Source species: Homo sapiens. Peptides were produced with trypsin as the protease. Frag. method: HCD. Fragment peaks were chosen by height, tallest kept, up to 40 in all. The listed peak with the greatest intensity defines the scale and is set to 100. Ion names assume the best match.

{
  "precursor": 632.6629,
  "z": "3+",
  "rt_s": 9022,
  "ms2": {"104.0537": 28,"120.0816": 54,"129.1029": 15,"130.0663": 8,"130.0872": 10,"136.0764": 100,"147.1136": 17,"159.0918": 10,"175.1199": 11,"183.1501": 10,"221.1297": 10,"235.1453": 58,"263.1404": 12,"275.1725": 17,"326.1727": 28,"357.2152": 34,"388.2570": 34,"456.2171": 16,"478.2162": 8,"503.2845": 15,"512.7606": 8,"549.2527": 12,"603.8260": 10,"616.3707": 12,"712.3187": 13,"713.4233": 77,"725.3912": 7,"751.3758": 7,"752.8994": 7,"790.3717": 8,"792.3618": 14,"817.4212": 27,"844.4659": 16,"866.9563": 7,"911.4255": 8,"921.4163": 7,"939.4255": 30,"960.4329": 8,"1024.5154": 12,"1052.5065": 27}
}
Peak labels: 147.1136 is y1, 275.1725 is y3, 388.2570 is y4, 503.2845 is y5, 616.3707 is y6, 713.4233 is y7, 357.2152 is y7++, 844.4659 is y8, 752.8994 is y13++, 817.4212 is y14++, 866.9563 is y15++, 263.1404 is b2, 792.3618 is b6, 939.4255 is b7, 1052.5065 is b8, 129.1029 is y1-H2O, 130.0872 is y1-NH3, 921.4163 is b7-H2O, 235.1453 is a2, 911.4255 is a7, 1024.5154 is a8, 326.1727 is int PLD, 104.0537 is immonium M, 120.0816 is immonium F, 136.0764 is immonium Y
Possible peptides: {"YVEERDFIMPLDLGAK": 0.99}
Modifications: none; Molecular formula: C86H134N20O26S; Monoisotopic mass: 1894.9499 Da; Error: +8.9 ppm; Backbone bonds with an ion: 12 of 15; Protein match: D-2-hydroxyglutarate dehydrogenase, mitochondrial (D2HGDH, Q8N465); Protein positions: 180-195; Observed mass: 1894.967 Da; Residues whose order the peaks leave open: E4-D6, G14-A15